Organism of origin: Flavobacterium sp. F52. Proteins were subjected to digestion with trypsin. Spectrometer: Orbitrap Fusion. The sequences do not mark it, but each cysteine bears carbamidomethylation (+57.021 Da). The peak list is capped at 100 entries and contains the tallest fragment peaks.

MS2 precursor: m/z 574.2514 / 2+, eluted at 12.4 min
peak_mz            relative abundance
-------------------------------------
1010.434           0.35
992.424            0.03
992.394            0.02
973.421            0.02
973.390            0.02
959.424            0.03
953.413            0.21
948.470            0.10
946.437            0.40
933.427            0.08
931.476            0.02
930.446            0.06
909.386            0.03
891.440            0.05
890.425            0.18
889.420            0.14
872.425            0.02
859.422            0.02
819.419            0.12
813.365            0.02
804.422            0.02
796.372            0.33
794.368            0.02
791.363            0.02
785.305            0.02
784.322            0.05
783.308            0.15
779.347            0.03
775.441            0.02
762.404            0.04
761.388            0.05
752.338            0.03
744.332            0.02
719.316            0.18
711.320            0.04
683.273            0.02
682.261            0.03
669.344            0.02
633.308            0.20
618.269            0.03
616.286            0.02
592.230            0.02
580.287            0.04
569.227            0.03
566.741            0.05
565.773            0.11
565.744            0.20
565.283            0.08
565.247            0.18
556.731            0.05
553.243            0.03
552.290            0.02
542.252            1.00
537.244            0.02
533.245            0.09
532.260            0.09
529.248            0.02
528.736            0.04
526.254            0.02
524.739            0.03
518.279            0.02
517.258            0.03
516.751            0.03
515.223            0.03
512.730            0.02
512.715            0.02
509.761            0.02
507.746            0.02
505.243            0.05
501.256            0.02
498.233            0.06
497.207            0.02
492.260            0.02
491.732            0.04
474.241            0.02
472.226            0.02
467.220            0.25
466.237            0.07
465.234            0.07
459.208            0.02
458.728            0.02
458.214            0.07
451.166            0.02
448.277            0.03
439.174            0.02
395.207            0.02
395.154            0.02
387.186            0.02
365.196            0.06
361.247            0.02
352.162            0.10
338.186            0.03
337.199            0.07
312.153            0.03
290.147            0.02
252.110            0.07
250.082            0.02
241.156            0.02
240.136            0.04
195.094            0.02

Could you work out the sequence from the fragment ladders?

The precursor is at m/z 574.2514, its charge is 2+, and its neutral mass is 1146.488 Da.

The y ions, taken from the C-terminus, build up from water plus a proton (19.018):
y2 290.147: +271.129 = a gap that may be D + R (this step gives no order)
y ion 682.261: +392.114 = a gap (residues unknown)
y ion 783.308: +101.047 = T
y ion 953.413: +170.105 = a gap that may be A + V, or G + L/I (this step gives no order)
y ion 1010.434: +57.021 = G
The last y ion falls 137.06 short of MH+, which corresponds to H

b-ion series, N-terminus onward, starting at 1.007 (a proton):
b ion 252.110: +251.103 = a gap that may be H + N (this step gives no order)
b ion 365.196: +113.086 = L/I
b ion 466.237: +101.041 = T
b ion 580.287: +114.050 = N
b ion 711.320: +131.033 = M
b ion 973.390: +262.070 = a gap that may be D + M(+15.99), or M + M (this step gives no order)
Subtracting water and the last b ion from MH+: 156.09 = R

Joining the ladders at b 252.110 and y 953.413: 57.02 = G
Joining the ladders at b 711.320 and y 290.147: 147.04 = M(+15.99)
Joining the ladders at b 973.390 and y 290.147: 115.03 = D

Matched peptide: HGGITNMM(+15.99)DR. Calculated mass: 1146.491 Da. Caveat: nothing in these steps tells L from I.

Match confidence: 95%
Interpreted peaks:
| m/z | ion |
|---|---|
| 290.147 | y2 |
| 682.261 | y5 |
| 783.308 | y6 |
| 953.413 | y8 |
| 1010.434 | y9 |
| 252.110 | b3 |
| 365.196 | b4 |
| 466.237 | b5 |
| 580.287 | b6 |
| 711.320 | b7 |
| 973.390 | b9 |
| 889.420 | y8-CH4SO |
| 946.437 | y9-CH4SO |
| 992.424 | y9-H2O |
| 497.207 | y9-NH3²⁺ |
| 909.386 | b9-CH4SO |
| 337.199 | a4 |
| 552.290 | a6 |
| 542.252 | precursor-CH4SO²⁺ |
| 565.247 | precursor-H2O²⁺ |
| 565.744 | precursor-NH3²⁺ |
Likely interfering peptide: DVHYTHYGR, charge 2, m/z 574.27; its peaks: b3 352.162, b4 515.223, y4 532.260, y5 633.308, y6 796.372, y7 933.427